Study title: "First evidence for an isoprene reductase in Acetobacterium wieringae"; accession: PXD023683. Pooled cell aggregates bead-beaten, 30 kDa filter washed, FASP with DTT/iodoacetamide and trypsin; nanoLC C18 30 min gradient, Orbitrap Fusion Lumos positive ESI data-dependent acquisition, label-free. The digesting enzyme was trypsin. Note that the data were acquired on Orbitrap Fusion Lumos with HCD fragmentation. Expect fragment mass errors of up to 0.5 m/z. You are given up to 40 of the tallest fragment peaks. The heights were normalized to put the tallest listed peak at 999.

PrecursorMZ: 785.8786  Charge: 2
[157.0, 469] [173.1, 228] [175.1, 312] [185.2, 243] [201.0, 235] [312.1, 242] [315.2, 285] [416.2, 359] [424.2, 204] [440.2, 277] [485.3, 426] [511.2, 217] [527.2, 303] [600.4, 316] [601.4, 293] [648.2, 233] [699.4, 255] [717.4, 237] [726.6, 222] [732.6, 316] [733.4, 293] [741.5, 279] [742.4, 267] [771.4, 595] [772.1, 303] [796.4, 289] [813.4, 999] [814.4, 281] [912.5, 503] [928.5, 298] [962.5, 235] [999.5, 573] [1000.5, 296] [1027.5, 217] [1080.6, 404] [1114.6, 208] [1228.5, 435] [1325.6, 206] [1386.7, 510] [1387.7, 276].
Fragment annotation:
m/z 157.0: a2 or y1-H2O
m/z 175.1: y1
m/z 185.2: b2
m/z 315.2: a4
m/z 440.2: b5-H2O
m/z 485.3: y3
m/z 600.4: y4
m/z 699.4: y5
m/z 741.5: y13-H2O 2+ or b8-NH3
m/z 796.4: y6-NH3
m/z 813.4: y6
m/z 814.4: y6 13C
m/z 912.5: y7
m/z 999.5: y8
m/z 1000.5: y8 13C
m/z 1228.5: y10
m/z 1386.7: y12
m/z 1387.7: y12 13C
Suggested sequence: ALGTDNSVNVDFYR
Confidence: 0.99
Matched intensity: 53%
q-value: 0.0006
Measured neutral mass: 1569.743 Da